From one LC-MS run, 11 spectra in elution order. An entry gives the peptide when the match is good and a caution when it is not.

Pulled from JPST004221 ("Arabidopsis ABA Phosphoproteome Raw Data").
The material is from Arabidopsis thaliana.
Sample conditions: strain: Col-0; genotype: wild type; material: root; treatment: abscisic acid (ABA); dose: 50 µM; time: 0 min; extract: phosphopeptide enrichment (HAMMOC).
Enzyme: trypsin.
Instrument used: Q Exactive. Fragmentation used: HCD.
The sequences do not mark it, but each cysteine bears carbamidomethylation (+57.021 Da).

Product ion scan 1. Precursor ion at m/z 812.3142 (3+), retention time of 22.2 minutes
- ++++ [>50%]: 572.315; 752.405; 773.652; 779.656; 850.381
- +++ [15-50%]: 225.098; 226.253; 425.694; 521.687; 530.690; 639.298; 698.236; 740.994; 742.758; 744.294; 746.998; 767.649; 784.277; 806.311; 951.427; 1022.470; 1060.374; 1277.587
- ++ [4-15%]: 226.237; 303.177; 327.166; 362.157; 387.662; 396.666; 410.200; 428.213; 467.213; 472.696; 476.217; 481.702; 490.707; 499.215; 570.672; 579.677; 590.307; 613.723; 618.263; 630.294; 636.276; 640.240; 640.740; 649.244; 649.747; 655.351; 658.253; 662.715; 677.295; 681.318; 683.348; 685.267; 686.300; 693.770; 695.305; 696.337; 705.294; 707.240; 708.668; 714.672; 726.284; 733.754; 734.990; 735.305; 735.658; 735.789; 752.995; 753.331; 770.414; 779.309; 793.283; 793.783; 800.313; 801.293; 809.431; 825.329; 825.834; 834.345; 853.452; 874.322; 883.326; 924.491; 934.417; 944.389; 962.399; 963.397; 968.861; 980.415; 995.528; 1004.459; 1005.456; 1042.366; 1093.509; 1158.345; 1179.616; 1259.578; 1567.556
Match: HSHHHS[Phospho]S[Phospho]STPSAATPT[Phospho]PTAGAR
Match probability: 20%
Other contenders: HSHHHS[Phospho]SS[Phospho]TPSAATPT[Phospho]PTAGAR, 20%; HSHHHSS[Phospho]S[Phospho]TPSAATPT[Phospho]PTAGAR, 20%; HSHHHSS[Phospho]ST[Phospho]PSAATPT[Phospho]PTAGAR, 20%
Matched peaks (first sequence):
prec-H3PO4+++ 779.656
y6 572.315
y8 850.381
y8-H3PO4 752.405
prec-H2O+++ 806.311
y8++ 425.694
b9-H3PO4++ 530.690
b13++ 742.758
b14-H2O++ 784.277
y13 1277.587
y13++ 639.298
b9-H3PO4 1060.374
y9 951.427
b12-H2O++ 698.236
b2 225.098
b14-H3PO4++ 744.294
y10 1022.470
b16-H3PO4++ 883.326
b5 636.276
b11-H2O++ 662.715
b4 499.215
b13-H3PO4++ 693.770
b12++ 707.240
y10-H3PO4 924.491
b14++ iso1 793.783
y13-H3PO4 1179.616
b14++ 793.283
y9++ 476.217
y11 1093.509
y13-H2O 1259.578
internal PSAA 327.166
y3 303.177
y9-H3PO4 853.452
y9-H2O++ 467.213
b12-H3PO4++ 658.253
y7 753.331
y13-H2O++ 630.294
y7-H3PO4 655.351
internal PSAAT 428.213
y10-H2O iso1 1005.456
b13-H2O++ 733.754
y10-H2O 1004.459
b14-H2O 1567.556
b9++ 579.677
y11-H3PO4 995.528
b9-H2O++ 570.672
y13-H3PO4++ 590.307
b5-H2O 618.263
b6-H3PO4 705.294
y18++ 968.861
b9 1158.345
b3 362.157

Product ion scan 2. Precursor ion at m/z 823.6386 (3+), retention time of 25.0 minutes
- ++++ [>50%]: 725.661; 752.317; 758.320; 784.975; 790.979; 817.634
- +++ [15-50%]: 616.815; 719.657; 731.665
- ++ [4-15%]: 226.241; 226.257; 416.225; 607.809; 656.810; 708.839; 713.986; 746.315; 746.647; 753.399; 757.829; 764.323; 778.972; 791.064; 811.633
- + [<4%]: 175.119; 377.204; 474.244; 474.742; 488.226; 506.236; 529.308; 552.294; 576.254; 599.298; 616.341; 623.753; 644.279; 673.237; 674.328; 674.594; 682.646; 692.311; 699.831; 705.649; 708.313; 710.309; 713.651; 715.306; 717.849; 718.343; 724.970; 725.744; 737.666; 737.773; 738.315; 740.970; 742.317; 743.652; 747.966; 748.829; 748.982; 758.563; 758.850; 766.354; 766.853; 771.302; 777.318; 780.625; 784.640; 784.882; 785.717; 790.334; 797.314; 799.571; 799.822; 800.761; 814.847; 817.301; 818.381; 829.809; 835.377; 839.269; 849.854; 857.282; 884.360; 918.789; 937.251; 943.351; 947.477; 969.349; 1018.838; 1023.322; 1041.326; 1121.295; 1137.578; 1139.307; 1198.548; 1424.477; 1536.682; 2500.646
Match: EGYRS[Phospho]S[Phospho]DS[Phospho]DERGHHSLPGSR
Match probability: 98%
Modified residues: phosphorylation on S5, phosphorylation on S6 and phosphorylation on S8 | Chemical formula: C89H140N33O44P3 | Calculated mass: 2467.8945 Da
Matched peaks:
prec-H3PO4+++ 790.979
prec-H2O+++ 817.634
y11++ 616.815
y13-H3PO4++ 708.839
y13++ 757.829
y11-H2O++ 607.809
y4 416.225
y7 753.399
y6 616.341
y12++ 674.328
y1 175.119
y14-H3PO4++ iso1 766.853
y9 947.477
y14-H3PO4++ 766.354
y10++ 552.294
y13-H2O++ 748.829
b4 506.236
b7-H3PO4 857.282
y7++ 377.204
b7-H2O 937.251
y5 529.308
y19+++ 780.625
y9++ iso1 474.742
b16-NH3++ 1018.838
y9++ 474.244
b9-H3PO4 1139.307
b4-H2O 488.226
b5 673.237
y15-H3PO4++ 849.854

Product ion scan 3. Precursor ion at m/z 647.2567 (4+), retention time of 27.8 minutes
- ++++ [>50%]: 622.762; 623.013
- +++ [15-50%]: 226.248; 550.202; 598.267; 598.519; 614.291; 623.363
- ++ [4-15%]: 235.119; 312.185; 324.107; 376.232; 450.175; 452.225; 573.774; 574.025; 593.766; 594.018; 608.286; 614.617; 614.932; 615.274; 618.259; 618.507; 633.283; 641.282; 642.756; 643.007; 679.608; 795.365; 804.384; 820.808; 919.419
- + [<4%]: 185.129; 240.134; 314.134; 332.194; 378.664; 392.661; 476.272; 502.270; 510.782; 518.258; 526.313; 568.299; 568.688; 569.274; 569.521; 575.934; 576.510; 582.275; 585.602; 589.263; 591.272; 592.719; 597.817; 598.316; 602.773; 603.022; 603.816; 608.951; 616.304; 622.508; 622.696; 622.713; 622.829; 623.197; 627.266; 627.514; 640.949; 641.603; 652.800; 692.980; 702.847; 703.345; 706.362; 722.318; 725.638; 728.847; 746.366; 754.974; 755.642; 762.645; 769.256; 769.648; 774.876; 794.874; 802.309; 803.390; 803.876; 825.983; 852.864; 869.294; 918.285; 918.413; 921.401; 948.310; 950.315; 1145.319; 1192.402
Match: RS[Phospho]PEPHDS[Phospho]SEADS[Phospho]AEKPTHIR
Match probability: 55%
Other contenders: RS[Phospho]PEPHDSS[Phospho]EADS[Phospho]AEKPTHIR, 40%
Matched peaks (first sequence):
prec-H3PO4++++ iso1 623.013
prec-H3PO4++++ 622.762
y5 623.363
b4 550.202
y17+++ 679.608
y5++ 312.185
b2 324.107
y6++ 376.232
b4-H3PO4 452.225
prec-H2O++++ 642.756
prec-NH3++++ 643.007
b7++ 450.175
b15-H3PO4++ 869.294
y15-H3PO4++ 852.864
b6++ 392.661
b13-H3PO4++ 769.256
b15++ 918.285
y8++ 476.272
y11-H3PO4++ 603.816
y9-H3PO4++ 510.782
y4 526.313
y11++ 652.800
y10-H3PO4++ 568.299
b10-H3PO4++ 592.719
y19+++ 754.974
y16-H3PO4++ 921.401

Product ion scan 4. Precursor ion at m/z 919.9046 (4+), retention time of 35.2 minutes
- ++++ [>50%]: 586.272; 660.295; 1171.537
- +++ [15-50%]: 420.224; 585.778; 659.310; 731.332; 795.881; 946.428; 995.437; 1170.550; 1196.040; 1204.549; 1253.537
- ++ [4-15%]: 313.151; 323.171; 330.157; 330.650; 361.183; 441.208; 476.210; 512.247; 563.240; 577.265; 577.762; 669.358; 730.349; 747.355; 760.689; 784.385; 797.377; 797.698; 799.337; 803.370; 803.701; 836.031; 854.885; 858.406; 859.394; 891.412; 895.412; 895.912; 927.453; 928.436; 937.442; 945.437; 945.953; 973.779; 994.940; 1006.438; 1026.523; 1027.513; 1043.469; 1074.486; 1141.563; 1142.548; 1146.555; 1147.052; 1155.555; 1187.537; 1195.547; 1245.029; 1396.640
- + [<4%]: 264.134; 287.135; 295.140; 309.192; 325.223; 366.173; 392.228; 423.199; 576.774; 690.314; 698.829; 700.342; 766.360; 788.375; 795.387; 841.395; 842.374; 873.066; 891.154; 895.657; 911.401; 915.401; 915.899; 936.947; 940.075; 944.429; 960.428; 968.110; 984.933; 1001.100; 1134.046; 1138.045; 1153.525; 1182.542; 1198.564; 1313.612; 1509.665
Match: KPVQSENGSVNGNT[Phospho]S[Phospho]KPNSPPPQPQSQAPSN[Deamidated]GER at M+1
Match probability: 90%
Modified residues: phosphorylation on T14, phosphorylation on S15 and deamidation on N31 | Chemical formula: C144H233N47O62P2 | Calculated mass: 3674.5999 Da
Matched peaks:
y11++ 586.272
y6 660.295
y11 1171.537
y9 946.428
y7 731.332
y15++ 795.881
internal PPPQ 420.224
y3 361.183
y6++ 330.650
y11-NH3++ 577.762
y8 859.394
y11-H2O++ 577.265
b10 1026.523
internal PQSQA 512.247
internal PPQ 323.171
y14++ 747.355
internal PQS 313.151
y4 476.210
internal QPQS 441.208
b6 669.358
y10 1074.486
b9 927.453
y5 563.240
y13 1396.640
y11-H2O 1153.525
b3 325.223
y8-NH3 842.374
y13++ 698.829
prec-NH3++++ 915.401
y7++ 366.173
internal PQS-H2O 295.140
y2-NH3 287.135
y13-NH3++ 690.314

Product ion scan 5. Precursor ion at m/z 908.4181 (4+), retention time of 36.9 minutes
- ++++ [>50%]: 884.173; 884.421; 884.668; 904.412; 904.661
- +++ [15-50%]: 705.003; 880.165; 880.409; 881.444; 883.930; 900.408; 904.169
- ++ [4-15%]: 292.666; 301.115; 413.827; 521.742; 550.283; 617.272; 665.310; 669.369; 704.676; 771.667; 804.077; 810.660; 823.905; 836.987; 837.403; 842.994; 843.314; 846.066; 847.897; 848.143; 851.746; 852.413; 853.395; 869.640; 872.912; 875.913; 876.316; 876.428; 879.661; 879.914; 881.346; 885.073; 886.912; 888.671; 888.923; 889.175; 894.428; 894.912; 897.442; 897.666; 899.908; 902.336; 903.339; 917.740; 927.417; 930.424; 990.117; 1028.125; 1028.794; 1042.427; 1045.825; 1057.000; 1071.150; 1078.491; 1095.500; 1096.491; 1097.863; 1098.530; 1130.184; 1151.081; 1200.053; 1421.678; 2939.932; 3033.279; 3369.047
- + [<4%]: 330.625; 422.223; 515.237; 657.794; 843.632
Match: NEGVIRPN[Deamidated]GGTAGNTPS[Phospho]RPINSQHDQSTNQTSSK
Match probability: 80%
Other contenders: NEGVIRPNGGTAGNTPS[Phospho]RPINSQHDQSTN[Deamidated]QTSSK, 10%
Matched peaks (first sequence):
b25+++ 884.421
prec-NH3++++ iso1 904.412
prec-H3PO4++++ iso1 884.173
prec-NH3++++ iso2 904.661
prec-NH3++++ 904.169
y33++++ iso1 880.165
y33++++ iso2 880.409
prec-H3PO4++++ 883.930
b8 881.444
b15-H2O 1421.678
y33++++ 879.914
y19++ 1096.491
b18++ 930.424
y5 550.283
b23++ 1200.053
b23-H3PO4++ 1151.081
b6 669.369
y10 1095.500
b3 301.115
y8 852.413
b24+++ 846.066
y4 422.223

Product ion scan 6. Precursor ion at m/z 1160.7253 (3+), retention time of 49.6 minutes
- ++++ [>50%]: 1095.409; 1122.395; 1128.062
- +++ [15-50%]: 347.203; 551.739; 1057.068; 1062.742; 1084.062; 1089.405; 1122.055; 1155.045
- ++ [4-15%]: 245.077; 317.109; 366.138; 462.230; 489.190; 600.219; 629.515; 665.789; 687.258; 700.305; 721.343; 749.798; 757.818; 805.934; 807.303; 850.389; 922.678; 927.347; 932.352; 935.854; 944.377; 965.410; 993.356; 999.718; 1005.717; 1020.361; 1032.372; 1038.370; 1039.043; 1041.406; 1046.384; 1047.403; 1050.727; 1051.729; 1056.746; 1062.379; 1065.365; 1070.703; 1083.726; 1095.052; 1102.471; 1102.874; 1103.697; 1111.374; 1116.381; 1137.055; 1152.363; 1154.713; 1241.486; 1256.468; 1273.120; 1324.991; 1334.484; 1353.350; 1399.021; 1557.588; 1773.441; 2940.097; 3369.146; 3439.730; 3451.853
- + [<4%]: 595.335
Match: TASNDES[Phospho]SS[Phospho]FDGHDEEDS[Phospho]VEHDESTADTAR
Match probability: 30%
Other contenders: TASNDES[Phospho]S[Phospho]SFDGHDEEDS[Phospho]VEHDESTADTAR, 25%; TASNDESS[Phospho]S[Phospho]FDGHDEEDS[Phospho]VEHDESTADTAR, 20%
Matched peaks (first sequence):
prec-H3PO4+++ 1128.062
prec-NH3+++ 1155.045
y3 347.203
y10++ 551.739
y7 721.343
y9 965.410
y17++ 993.356
y8 850.389
y19-H3PO4++ 1041.406
b5 489.190
y16-NH3++ 927.347
y10 1102.471
y17-H3PO4++ 944.377
y14-H3PO4++ 757.818
y13-H3PO4++ 700.305
prec-H2O+++ 1154.713
y16++ 935.854
b6-H2O 600.219
b7-H3PO4 687.258
y4 462.230
internal SND 317.109
y12++ 665.789

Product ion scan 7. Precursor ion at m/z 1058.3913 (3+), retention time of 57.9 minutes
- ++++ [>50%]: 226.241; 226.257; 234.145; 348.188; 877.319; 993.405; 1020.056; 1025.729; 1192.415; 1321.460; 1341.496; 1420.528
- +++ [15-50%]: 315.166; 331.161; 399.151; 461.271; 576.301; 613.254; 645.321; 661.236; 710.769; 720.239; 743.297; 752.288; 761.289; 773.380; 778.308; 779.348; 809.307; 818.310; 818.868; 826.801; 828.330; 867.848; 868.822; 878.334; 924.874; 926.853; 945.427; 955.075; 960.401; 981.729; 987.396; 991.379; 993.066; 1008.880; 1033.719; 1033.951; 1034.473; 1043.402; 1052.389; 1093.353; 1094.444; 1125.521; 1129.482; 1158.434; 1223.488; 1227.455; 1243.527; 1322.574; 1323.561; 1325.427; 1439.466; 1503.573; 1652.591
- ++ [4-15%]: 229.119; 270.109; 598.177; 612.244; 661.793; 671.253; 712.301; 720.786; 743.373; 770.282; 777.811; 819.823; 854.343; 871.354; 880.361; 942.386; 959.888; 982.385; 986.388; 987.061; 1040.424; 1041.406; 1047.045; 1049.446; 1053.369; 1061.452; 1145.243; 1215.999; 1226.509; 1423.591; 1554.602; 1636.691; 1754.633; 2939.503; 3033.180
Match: AES[Phospho]ETGT[Phospho]KEVEVTNVNS[Phospho]DGDQS[Phospho]DINSK
Match probability: 80%
Other contenders: AES[Phospho]ET[Phospho]GTKEVEVTNVNS[Phospho]DGDQS[Phospho]DINSK, 5%; AESET[Phospho]GT[Phospho]KEVEVTNVNS[Phospho]DGDQS[Phospho]DINSK, 5%
Matched peaks (first sequence):
y3 348.188
y15++ 877.319
prec-H3PO4+++ 1025.729
b10 1192.415
b11 1321.460
b12 1420.528
y12-H3PO4 1341.496
y2 234.145
y12 1439.466
b15++ 867.848
b11++ 661.236
b15-H3PO4++ 818.868
y9 1043.402
y16++ 926.853
y11 1325.427
y11-H3PO4 1227.455
y15-H3PO4++ 828.330
y5 576.301
internal VTN 315.166
b13-H2O++ 752.288
y6 743.297
y4 461.271
b10-H3PO4 1094.444
y9-H3PO4 945.427
b12++ 710.769
b11-H3PO4 1223.488
y14-H3PO4++ iso1 778.308
b9 1093.353
b14++ 818.310
y14++ 826.801
b13++ 761.289
y10 1158.434
b13-H2O 1503.573
b16++ 924.874
b14-H2O++ 809.307
y14 1652.591
y17++ 991.379
y6-H3PO4 645.321
y3-NH3 331.161
b4-H3PO4 399.151
y12++ 720.239
y7-H3PO4 773.380
prec-H2O+++ 1052.389
y12-H3PO4++ 671.253
internal EV 229.119
b11-H3PO4++ 612.244
y17-H3PO4++ 942.386
b3-H3PO4 270.109
b13-H3PO4++ 712.301
y13-H3PO4++ 720.786
y7 871.354
y14-H3PO4++ 777.811
y14-H3PO4 1554.602
b5 598.177
y8 986.388
b13-H3PO4 1423.591
b15-H3PO4 1636.691

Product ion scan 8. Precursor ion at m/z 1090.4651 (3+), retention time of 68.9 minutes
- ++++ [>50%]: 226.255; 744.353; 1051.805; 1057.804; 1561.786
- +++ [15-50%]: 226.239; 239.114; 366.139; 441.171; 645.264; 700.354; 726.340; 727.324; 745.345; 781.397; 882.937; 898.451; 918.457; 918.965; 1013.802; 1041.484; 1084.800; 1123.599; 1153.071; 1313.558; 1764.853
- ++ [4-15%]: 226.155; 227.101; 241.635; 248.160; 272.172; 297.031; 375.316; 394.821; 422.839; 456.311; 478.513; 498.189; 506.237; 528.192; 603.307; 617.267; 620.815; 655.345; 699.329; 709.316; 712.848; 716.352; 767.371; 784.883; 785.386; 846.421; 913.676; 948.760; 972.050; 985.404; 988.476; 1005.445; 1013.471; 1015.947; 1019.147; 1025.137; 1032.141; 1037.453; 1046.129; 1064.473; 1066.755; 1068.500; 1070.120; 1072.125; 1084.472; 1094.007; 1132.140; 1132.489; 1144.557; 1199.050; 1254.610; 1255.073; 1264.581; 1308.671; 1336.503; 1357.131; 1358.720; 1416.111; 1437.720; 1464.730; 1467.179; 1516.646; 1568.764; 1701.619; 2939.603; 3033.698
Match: HTS[Phospho]N[Deamidated]GFPSSSPS[Phospho]SPAVMEGQPKPTPPEETK
Match probability: 85%
Modified residues: phosphorylation on S3, deamidation on N4 and phosphorylation on S12 | Chemical formula: C133H207N35O55P2S | Calculated mass: 3268.3673 Da
Matched peaks:
prec-H3PO4+++ 1057.804
y6 700.354
y17++ iso1 918.965
b2 239.114
y8 898.451
y10 1123.599
y17++ 918.457
y2 248.160
y14++ iso1 785.386
y14++ 784.883
y20++ 1094.007
y14 1568.764
y24-NH3++ 1264.581
b16 1701.619
y13 1437.720
b10-H3PO4 985.404
y12 1308.671

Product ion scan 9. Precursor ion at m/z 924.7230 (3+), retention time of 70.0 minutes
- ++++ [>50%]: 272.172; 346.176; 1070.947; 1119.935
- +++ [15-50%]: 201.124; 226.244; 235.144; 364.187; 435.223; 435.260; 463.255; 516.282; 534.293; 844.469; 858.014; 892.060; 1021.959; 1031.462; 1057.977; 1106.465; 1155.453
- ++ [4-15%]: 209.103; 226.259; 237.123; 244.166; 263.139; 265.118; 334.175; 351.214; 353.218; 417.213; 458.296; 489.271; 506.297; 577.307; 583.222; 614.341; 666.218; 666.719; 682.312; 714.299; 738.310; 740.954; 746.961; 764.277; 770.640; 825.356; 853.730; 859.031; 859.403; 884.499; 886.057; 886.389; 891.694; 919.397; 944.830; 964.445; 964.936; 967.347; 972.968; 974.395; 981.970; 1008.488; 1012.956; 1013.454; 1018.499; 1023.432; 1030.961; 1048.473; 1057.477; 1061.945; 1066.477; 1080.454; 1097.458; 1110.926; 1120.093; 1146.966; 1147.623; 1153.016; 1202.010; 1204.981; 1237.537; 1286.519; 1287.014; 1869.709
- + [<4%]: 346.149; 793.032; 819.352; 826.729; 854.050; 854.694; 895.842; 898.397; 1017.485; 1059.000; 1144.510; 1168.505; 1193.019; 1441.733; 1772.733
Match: VTYVAPPRPPS[Phospho]PVHEGS[Phospho]EEGSS[Phospho]PR
Match probability: 85%
Other contenders: VTYVAPPRPPS[Phospho]PVHEGS[Phospho]EEGS[Phospho]SPR, 5%
Modified residues: phosphorylation on S11, phosphorylation on S17 and phosphorylation on S22 | Chemical formula: C110H173N32O46P3 | Calculated mass: 2771.1395 Da
Matched peaks (first sequence):
y19++ 1119.935
y19-H3PO4++ 1070.947
b3-H2O 346.176
y2 272.172
prec-H3PO4+++ 892.060
b3 364.187
y20++ 1155.453
b5 534.293
y20-H3PO4++ 1106.465
internal TYVA 435.223
b4 463.255
b2 201.124
a4 435.260
internal YV-CO 235.144
y22+++ 858.014
b5-H2O 516.282
y21++ 1204.981
y22++ iso1 1287.014
a5 506.297
b11-H3PO4 1147.623
y22++ 1286.519
internal YVA 334.175
internal YV 263.139
y22-H3PO4++ 1237.537
internal TY-CO 237.123
internal TY 265.118
y19-H2O++ 1110.926
y9-H3PO4 967.347
b8 884.499
internal PPR 351.214
y13++ 764.277
y5 583.222
y11++ iso1 666.719
y23+++ 891.694
y16++ 944.830
b22-H3PO4++ 1202.010
y11++ 666.218
y16-H3PO4++ 895.842
b13 1441.733

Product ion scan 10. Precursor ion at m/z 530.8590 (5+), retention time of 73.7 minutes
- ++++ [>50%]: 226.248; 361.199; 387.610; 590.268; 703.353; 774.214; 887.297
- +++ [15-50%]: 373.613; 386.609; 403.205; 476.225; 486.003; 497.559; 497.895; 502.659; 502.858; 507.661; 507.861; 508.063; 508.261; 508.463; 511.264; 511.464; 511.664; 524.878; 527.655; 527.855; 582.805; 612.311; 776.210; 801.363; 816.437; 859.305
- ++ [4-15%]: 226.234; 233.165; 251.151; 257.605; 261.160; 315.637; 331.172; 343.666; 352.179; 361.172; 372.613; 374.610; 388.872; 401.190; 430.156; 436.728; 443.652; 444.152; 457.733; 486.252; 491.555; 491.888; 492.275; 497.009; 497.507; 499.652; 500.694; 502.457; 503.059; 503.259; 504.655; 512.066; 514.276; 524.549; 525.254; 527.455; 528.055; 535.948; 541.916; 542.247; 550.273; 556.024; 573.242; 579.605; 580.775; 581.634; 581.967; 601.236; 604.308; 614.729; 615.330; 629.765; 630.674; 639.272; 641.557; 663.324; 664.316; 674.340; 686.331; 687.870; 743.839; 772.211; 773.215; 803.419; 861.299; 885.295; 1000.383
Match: SSRPTT[Phospho]PTHGSSPIHLLHNFNNR
Match probability: 45%
Other contenders: SSRPT[Phospho]TPTHGSSPIHLLHNFNNR, 30%; S[Phospho]SRPTTPTHGSSPIHLLHNFNNR, 10%; SS[Phospho]RPTTPTHGSSPIHLLHNFNNR, 5%
Matched peaks (first sequence):
prec-H3PO4^5 iso1 511.464
prec-H3PO4^5 511.264
prec-NH3^5 iso1 527.655
prec-H3PO4^5 iso2 511.664
y9++ 582.805
b6-H3PO4 612.311
prec-NH3^5 iso2 527.855
y3 403.205
y4 550.273
y8++ 514.276
y9+++ 388.872
prec-NH3^5 527.455
y15+++ iso1 581.967
y15+++ 581.634
b12-H2O++ 629.765
y5 664.316
b15+++ iso1 542.247
y7++ 457.733
b14++ 743.839
y14+++ 535.948
prec-NH3^5 iso3 528.055
b15+++ 541.916
b3 331.172
prec++++ 663.324
b16+++ 579.605
y11++ 687.870
y14++ 803.419
y6++ 401.190

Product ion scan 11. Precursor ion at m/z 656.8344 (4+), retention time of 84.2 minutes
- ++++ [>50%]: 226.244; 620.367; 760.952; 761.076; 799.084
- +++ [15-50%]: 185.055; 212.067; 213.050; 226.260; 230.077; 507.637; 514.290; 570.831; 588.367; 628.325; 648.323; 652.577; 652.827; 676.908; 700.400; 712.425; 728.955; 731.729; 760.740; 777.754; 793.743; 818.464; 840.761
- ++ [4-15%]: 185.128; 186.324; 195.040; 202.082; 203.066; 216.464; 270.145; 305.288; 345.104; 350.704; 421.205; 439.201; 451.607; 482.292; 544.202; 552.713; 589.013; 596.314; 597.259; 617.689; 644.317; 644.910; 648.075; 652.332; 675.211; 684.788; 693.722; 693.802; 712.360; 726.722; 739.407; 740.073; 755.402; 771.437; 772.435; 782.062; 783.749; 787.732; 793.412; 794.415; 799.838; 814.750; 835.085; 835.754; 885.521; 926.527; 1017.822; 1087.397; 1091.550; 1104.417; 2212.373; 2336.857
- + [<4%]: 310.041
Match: DNN[Deamidated]SNNNSKDPALVIPLREPIM[Oxidation]R
Match probability: 80%
Other contenders: DNNSNNN[Deamidated]SKDPALVIPLREPIM[Oxidation]R, 5%; DNNSN[Deamidated]NNSKDPALVIPLREPIM[Oxidation]R, 5%; DNNSNN[Deamidated]NSKDPALVIPLREPIM[Oxidation]R, 5%
Matched peaks (first sequence):
y21+++ 799.084
y20+++ iso1 761.076
y13++ 760.952
y10++ 620.367
y11++ 676.908
y9++ 570.831
b2 230.077
y8++ 514.290
y13+++ 507.637
prec-NH3++++ iso1 652.827
y20+++ 760.740
internal N[Deamidated]S-H2O 185.055
prec-NH3++++ 652.577
y14++ 818.464
y12++ 712.425
y13-CH4SO++ 728.955
y19+++ 731.729
y10-CH4SO++ 588.367
b2-NH3 213.050
b2-H2O 212.067
y11-CH4SO++ 644.910
a2 202.082
prec-H2O++++ 652.332
y18+++ 693.722
b10 1104.417
b10-NH3++ 544.202
b10++ 552.713
b3 345.104
b10-NH3 1087.397
internal N[Deamidated]S 203.066
y16+++ 617.689
internal AL 185.128
b13-NH3++ 684.788
y8-CH4SO++ 482.292
y11+++ 451.607